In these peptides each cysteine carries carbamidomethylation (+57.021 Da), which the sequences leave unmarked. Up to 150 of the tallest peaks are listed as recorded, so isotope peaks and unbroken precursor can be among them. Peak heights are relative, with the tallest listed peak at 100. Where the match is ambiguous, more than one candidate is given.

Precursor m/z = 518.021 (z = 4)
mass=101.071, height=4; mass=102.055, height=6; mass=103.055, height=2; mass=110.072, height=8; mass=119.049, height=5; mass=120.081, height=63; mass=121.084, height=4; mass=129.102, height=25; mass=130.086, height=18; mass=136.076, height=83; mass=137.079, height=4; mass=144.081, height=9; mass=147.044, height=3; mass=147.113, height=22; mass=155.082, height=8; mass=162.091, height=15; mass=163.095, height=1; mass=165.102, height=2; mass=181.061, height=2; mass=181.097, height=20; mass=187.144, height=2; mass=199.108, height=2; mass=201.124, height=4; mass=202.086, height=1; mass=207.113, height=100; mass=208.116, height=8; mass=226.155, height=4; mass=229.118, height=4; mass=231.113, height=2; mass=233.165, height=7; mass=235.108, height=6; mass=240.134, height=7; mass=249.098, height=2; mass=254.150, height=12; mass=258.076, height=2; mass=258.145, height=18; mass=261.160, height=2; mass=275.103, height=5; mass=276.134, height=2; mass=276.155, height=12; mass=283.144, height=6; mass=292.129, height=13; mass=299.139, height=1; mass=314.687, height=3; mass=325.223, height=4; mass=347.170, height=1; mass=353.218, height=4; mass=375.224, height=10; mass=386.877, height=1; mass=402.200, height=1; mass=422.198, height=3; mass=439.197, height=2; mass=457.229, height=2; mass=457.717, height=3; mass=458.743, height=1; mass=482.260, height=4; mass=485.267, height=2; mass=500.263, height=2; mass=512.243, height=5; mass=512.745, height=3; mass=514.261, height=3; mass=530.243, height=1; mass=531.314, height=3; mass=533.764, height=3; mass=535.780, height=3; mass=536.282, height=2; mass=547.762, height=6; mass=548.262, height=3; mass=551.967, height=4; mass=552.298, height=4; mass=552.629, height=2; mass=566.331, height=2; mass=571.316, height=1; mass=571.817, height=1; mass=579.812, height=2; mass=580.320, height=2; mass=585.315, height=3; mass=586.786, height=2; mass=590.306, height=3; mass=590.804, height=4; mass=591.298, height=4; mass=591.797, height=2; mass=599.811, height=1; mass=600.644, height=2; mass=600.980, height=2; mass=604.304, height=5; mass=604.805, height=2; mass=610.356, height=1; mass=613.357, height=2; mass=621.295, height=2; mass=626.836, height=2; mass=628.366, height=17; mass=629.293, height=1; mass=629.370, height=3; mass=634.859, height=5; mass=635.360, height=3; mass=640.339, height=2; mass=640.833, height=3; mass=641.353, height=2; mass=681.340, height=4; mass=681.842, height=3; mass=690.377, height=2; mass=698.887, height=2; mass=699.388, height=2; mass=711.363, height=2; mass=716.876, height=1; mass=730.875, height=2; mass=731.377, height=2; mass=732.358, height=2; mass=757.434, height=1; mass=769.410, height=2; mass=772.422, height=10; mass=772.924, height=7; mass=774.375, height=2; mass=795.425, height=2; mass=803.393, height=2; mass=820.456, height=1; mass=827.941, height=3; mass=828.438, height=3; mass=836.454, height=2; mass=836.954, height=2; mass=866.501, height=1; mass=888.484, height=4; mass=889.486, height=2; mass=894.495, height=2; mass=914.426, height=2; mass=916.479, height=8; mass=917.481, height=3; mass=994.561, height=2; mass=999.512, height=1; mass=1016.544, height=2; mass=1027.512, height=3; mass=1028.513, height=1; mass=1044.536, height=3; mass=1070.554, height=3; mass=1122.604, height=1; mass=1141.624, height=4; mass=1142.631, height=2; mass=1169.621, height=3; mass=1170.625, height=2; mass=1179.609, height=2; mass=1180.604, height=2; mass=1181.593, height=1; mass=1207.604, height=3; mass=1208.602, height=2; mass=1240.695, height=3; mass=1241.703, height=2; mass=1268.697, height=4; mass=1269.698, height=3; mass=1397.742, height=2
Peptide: SFYQFQHYRAIPGVVEK (prob. 0.99)
Elemental formula: C98H141N25O25
Cleavages seen: 12 of 16
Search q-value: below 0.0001
Residues whose order the peaks leave open: S1-F2, Y8-R9, A10-I11, G13-V14
Explained peaks: 101.071 [immonium Q] | 102.055 [immonium E] | 110.072 [immonium H] | 120.081 [immonium F] | 121.084 [immonium F iso1] | 129.102 [y1-H2O] | 130.086 [y1-NH3] | 136.076 [immonium Y] | 137.079 [immonium Y iso1] | 147.113 [y1] | 155.082 [int(PG)] | 201.124 [int(VE-CO)] | 207.113 [a2] | 208.116 [a2 iso1] | 229.118 [int(VE)] | 235.108 [b2] | 254.150 [int(PGV)] | 258.145 [y2-H2O] | 276.134 [int(QF)] | 276.155 [y2] | 292.129 [int(YQ)] | 314.687 [y6++] | 353.218 [int(PGVV)] | 375.224 [y3] | 439.197 [int(FYQ)] | 457.229 [int(HYR)] | 482.260 [int(PGVVE)] | 531.314 [y5] | 566.331 [y10++] | 610.356 [y6-H2O] | 628.366 [y6] | 629.293 [b9++] | 629.370 [y6 iso1] | 634.859 [y11++] | 635.360 [y11++ iso1] | 690.377 [y12-NH3++] | 698.887 [y12++] | 699.388 [y12++ iso1] | 772.422 [y13++] | 772.924 [y13++ iso1] | 827.941 [y14-NH3++] | 828.438 [y14-NH3++ iso1] | 836.454 [y14++] | 836.954 [y14++ iso1]

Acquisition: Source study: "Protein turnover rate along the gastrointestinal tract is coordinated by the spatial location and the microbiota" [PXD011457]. The specimen is from Mus musculus. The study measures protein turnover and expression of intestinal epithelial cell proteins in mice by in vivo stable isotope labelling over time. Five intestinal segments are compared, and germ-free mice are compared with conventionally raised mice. Recorded for this sample: fraction: SAX fraction pH 3. The peptides come from proteins digested with trypsin. Note that fragmentation was by HCD.